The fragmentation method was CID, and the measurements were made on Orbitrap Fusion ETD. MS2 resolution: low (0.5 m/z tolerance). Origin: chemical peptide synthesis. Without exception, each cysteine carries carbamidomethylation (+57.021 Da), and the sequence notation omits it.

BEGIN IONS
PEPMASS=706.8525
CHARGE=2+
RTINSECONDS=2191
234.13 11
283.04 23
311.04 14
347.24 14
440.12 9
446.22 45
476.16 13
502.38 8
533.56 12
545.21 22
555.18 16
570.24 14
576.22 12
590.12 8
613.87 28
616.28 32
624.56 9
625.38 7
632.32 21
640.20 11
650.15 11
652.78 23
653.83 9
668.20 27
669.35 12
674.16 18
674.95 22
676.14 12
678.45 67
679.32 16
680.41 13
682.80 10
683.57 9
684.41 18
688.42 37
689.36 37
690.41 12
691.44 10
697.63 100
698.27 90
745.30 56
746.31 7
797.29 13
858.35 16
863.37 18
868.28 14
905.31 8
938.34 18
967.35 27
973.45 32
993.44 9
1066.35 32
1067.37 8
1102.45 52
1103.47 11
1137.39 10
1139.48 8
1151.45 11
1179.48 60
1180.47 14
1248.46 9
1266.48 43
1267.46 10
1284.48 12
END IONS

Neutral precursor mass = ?
1411.690 Da, which is the difference m/z − 1.00728 multiplied by 2.

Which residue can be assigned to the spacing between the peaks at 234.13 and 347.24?
The gap amounts to 113.11; the matching residue is leucine or isoleucine (L/I) at residue mass 113.08.

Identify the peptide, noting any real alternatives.
WSFERMTQLSK
Certainty: 99%
Other possibilities: -

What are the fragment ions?
697.63 (precursor-H2O 2+), 1179.48 (b9), 1266.48 (b10), 1066.35 (b8), 613.87 (y10 2+), 863.37 (y7), 938.34 (b7), 570.24 (y9 2+), 347.24 (y3), 1180.47 (b9 13C), 576.22 (y5), 234.13 (y2), 1151.45 (a9), 1267.46 (b10 13C), 1248.46 (b10-H2O), 1139.48 (y9), 1067.37 (b8 13C), 590.12 (b9 2+)

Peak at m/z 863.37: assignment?
Ion: y7. m/z: 863.37. Corresponds to the last 7 residues (RMTQLSK), charge 1+.